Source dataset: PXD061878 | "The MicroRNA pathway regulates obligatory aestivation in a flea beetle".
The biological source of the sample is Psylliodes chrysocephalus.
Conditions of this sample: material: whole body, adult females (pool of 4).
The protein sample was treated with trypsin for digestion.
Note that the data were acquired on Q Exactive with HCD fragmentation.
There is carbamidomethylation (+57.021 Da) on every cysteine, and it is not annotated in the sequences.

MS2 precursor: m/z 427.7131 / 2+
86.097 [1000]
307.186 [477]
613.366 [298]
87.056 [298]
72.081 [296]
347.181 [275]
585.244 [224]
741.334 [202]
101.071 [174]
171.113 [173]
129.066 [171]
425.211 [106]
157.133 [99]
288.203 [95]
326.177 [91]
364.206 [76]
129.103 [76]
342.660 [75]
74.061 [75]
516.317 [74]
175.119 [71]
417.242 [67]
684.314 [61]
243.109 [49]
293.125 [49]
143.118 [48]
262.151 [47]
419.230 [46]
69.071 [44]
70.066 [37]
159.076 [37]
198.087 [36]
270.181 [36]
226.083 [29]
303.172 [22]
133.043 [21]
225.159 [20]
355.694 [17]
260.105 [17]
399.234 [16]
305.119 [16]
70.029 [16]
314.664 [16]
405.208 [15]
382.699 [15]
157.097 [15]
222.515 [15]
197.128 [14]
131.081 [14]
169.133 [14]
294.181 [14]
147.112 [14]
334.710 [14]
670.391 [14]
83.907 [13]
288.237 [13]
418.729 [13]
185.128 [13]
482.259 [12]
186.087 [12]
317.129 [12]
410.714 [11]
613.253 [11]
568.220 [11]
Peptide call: IGVCYSR
Confidence: confident, 99%
Modifications: only the fixed ones
Formula: C36H59N11O11S
Matched intensity: 47%
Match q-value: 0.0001
Neutral mass: 853.412 Da
Ion assignments: V immonium 72.081, L/I immonium 86.097, internal GV-CO 129.103, C(cam) immonium 133.043, a2 143.118, internal GV 157.097, b2 171.113, y1 175.119, internal VC 260.105, y2 262.151, b3 270.181, y4++ 293.125, internal GVC 317.129, y5++ 342.660, y3 425.211, y4-NH3 568.220, y4 585.244, y5 684.314, y6 741.334